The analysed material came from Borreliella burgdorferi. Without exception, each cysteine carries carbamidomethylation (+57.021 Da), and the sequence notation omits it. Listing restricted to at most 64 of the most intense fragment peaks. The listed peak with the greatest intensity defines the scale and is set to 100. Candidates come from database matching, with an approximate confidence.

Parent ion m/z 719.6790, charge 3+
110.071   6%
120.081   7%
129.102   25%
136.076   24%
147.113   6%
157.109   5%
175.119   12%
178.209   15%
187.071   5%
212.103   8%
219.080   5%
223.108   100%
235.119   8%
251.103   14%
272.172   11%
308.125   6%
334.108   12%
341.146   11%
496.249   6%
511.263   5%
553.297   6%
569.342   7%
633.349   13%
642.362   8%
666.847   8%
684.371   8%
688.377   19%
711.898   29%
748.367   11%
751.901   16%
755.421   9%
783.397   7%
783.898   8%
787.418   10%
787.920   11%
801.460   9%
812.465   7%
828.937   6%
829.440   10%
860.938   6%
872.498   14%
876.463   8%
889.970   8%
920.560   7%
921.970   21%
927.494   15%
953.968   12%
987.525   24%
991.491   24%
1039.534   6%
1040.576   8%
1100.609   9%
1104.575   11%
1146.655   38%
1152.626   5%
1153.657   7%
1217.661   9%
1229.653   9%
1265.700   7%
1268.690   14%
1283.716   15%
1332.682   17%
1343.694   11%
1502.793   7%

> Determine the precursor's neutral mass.
2156.015 Da; that is (m/z − 1.00728) times 3.

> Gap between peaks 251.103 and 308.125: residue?
gap=57.022; residue=glycine (G); residue mass=57.021

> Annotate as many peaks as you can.
175.119: y1; 272.172: y2; 748.367: y6; 876.463: y7; 991.491: y8; 496.249: y8++; 1104.575: y9; 1217.661: y10; 1332.682: y11; 666.847: y11++; 1502.793: y13; 751.901: y13++; 787.418: y14++; 860.938: y15++; 953.968: y17++; 251.103: b2; 308.125: b3; 157.109: y1-H2O; 569.342: y5-CH4SO; 684.371: y6-CH4SO; 812.465: y7-CH4SO; 927.494: y8-CH4SO; 1040.576: y9-CH4SO; 1153.657: y10-CH4SO; 1268.690: y11-CH4SO; 755.421: y14-CH4SO++; 828.937: y15-CH4SO++; 921.970: y17-CH4SO++; 223.108: a2; 187.071: int(GE); 219.080: int(M[Oxidation]A); 334.108: int(GEM[Oxidation]); 136.076: Imm-Y; 787.920: y14++ iso1; 829.440: y15-CH4SO++ iso1

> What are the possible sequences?
SYGEM[Oxidation]AGIDLIDKDM[Oxidation]TLPR (99%)